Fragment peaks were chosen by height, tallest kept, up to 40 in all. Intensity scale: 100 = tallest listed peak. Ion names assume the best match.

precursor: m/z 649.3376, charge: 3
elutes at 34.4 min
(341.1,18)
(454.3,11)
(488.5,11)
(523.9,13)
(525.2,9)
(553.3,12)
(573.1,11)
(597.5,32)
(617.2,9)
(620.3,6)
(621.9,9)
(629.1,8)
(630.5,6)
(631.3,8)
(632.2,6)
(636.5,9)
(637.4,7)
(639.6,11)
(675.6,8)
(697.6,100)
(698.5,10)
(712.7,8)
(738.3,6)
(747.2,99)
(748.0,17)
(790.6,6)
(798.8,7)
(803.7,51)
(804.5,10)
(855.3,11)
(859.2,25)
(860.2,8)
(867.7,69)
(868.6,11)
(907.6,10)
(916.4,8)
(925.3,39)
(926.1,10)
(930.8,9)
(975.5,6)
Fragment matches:
341.1 → b3
454.3 → b4
488.5 → y9^2
523.9 → y10^2
553.3 → b5
597.5 → y11^2
617.2 → y17^3
636.5 → b12^2
675.6 → y6
697.6 → y13^2
747.2 → y14^2
790.6 → y7
803.7 → y15^2
867.7 → y16^2
925.3 → y17^2
975.5 → y9
Ranked matches:
1) PDQLVTVFAGQDKEATAR (confidence 99%)
Modifications: none; Calculated monoisotopic mass: 1944.9905 Da; Precursor mass error: +0.2 ppm; Matched intensity: 68%; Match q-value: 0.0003; Protein: Bacilliredoxin BrxB (brxB, P54534); Residues: 73-90; Observed mass: 1944.991 Da

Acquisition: In terms of species, the sample is from Bacillus subtilis subsp. subtilis str. 168. Conditions of this sample: strain: 168 trp+; material: cells (intracellular proteins); extract: Arg-C digest; method: LTQ Orbitrap Elite, CID. Spectra were acquired by CID fragmentation. Fragment masses are of low resolution, good to about 0.5 m/z.